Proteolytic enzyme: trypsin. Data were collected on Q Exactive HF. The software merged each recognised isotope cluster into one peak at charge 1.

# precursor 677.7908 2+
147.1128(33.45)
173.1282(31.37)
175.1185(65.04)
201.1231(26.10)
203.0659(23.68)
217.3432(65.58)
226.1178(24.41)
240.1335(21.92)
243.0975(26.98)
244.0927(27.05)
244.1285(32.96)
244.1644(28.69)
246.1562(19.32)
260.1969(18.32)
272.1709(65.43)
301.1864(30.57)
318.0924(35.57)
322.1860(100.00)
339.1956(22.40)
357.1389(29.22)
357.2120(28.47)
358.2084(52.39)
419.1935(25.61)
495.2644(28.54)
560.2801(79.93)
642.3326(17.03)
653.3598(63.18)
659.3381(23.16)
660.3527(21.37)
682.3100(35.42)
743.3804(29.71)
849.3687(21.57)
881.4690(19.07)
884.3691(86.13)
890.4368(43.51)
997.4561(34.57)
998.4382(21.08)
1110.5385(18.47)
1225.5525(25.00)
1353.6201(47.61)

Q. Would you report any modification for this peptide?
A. Yes. What should be reported: oxidation on M4.

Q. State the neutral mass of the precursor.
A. 1353.567 Da, i.e. (m/z − 1.00728) × 2.

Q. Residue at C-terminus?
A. K, that is, lysine.

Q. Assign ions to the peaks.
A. 147.1128 = y1, 203.0659 = b2, 301.1864 = y3, 318.0924 = b3, 358.2084 = y4, 495.2644 = y5, 642.3326 = y6, 743.3804 = y7, 890.4368 = y8

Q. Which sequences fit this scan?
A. SDDM(ox)FTFHGPGK - high

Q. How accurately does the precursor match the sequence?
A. The deviation from the calculated m/z of 677.7903 is +0.8 ppm.

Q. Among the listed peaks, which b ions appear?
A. b2 and b3.